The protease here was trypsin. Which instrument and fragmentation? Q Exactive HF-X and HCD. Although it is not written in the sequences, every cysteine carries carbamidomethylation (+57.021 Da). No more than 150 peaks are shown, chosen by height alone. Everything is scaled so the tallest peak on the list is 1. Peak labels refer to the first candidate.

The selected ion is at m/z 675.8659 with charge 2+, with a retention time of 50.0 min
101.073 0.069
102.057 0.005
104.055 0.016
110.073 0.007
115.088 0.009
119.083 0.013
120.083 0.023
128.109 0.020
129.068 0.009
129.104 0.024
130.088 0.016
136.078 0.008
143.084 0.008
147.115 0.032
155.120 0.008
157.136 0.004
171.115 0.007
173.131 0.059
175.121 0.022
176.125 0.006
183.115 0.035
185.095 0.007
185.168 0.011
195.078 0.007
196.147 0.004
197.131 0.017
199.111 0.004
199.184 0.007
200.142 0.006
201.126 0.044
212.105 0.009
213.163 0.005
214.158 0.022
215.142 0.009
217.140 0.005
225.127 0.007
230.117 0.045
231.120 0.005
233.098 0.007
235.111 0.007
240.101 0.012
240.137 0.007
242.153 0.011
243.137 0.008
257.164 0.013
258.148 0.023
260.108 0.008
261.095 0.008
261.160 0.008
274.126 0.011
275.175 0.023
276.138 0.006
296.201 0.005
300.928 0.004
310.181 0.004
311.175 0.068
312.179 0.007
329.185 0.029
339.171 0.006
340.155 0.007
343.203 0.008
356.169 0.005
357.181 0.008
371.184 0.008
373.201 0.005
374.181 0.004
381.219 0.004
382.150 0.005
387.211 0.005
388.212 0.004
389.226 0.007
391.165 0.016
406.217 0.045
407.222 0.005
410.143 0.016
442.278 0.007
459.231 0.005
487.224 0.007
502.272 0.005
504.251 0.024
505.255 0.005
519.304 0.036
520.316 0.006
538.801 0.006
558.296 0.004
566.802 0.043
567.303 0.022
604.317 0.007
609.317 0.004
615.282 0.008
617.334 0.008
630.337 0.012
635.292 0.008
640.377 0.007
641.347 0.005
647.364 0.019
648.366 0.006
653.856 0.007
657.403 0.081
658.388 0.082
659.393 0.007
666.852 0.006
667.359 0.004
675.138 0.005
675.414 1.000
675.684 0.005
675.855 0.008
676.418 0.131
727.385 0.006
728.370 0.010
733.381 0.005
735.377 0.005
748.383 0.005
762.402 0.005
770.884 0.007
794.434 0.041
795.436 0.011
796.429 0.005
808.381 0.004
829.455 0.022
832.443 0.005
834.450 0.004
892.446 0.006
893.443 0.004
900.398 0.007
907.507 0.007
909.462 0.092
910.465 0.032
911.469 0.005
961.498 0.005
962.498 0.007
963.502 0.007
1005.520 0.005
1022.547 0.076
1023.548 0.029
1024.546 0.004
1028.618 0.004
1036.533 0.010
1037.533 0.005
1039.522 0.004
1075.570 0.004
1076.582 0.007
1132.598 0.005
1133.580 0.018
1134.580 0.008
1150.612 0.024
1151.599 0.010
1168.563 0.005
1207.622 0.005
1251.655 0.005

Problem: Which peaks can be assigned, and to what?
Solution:
| m/z | ion |
|---|---|
| 147.115 | y1 +K |
| 275.175 | y2 +Q |
| 406.217 | y3 +M |
| 519.304 | y4 +L |
| 647.364 | y5 +Q |
| 794.434 | y6 +F |
| 909.462 | y7 +D |
| 1022.547 | y8 +I |
| 1150.612 | y9 +Q |
| 1251.655 | y10 +T |
| 201.126 | b2 +VT |
| 329.185 | b3 +Q |
| 129.104 | y1-H2O |
| 130.088 | y1-NH3 |
| 257.164 | y2-H2O |
| 258.148 | y2-NH3 |
| 502.272 | y4-NH3 |
| 630.337 | y5-NH3 |
| 1005.520 | y8-NH3 |
| 1132.598 | y9-H2O |
| 1133.580 | y9-NH3 |
| 566.802 | y9-H2O(2+) |
| 183.115 | b2-H2O |
| 311.175 | b3-H2O |
| 173.131 | a2 |
| 212.105 | int(TQ-H2O) |
| 214.158 | int(QI-CO) |
| 230.117 | int(TQ) |
| 242.153 | int(QI) |
| 260.108 | int(MQ) |
| 276.138 | int(FQ) |
| 343.203 | int(TQI) |
| 357.181 | int(QID) |
| 389.226 | int(FQL) |
| 391.165 | int(DFQ) |
| 504.251 | int(QIDF) |
| 101.073 | imm Q |
| 104.055 | imm M |
| 120.083 | imm F |
| 231.120 | int(TQ) M+1 |
| 312.179 | b3-H2O M+1 |
| 407.222 | y3 M+1 |
| 505.255 | int(QIDF) M+1 |
| 567.303 | y9-H2O(2+) M+1 |
| 648.366 | y5 M+1 |
| 795.436 | y6 M+1 |
| 910.465 | y7 M+1 |
| 911.469 | y7 M+2 |
| 1023.548 | y8 M+1 |
| 1024.546 | y8 M+2 |
| 1134.580 | y9-NH3 M+1 |

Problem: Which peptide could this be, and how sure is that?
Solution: VTQIDFQLMQK (confidence 99%)

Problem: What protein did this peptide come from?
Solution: mRNA interferase (CKN69_09020, A0A2R7ZWF8, Carnobacterium divergens), residues 91 to 101.